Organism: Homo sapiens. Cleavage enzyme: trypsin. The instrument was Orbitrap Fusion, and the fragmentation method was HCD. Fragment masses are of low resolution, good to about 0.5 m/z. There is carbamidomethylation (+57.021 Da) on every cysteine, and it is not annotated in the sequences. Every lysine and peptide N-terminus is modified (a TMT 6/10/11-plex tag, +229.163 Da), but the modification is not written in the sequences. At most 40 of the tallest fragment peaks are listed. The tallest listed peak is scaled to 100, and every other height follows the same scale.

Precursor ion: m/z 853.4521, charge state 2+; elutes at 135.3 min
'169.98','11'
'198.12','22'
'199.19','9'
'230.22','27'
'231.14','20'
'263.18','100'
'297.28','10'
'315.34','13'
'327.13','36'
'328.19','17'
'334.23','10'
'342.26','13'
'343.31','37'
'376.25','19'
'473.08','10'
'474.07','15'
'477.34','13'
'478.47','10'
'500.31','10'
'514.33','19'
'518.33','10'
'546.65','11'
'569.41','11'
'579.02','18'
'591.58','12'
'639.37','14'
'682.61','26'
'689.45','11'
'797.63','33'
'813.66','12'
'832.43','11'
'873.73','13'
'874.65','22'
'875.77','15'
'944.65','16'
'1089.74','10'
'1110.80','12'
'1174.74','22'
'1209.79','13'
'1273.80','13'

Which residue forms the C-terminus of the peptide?
F = phenylalanine.

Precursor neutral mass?
Computed: 1704.890 Da. Method: (m/z − 1.00728) × 2.

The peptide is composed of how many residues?
Peptide length = 13 residues.

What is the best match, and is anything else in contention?
IPELDM[+15.9949]TEVVAPF
Match confidence: 99%

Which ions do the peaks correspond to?
y2 263.18
a1 315.34
y3 334.23
b1 343.31
b3 569.41
b4 682.61
b5 797.63
b6 944.65
b8 1174.74
b9 1273.80

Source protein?
Prosaposin (PSAP, P07602), residues 159 to 171.

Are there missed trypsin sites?
No missed cleavages.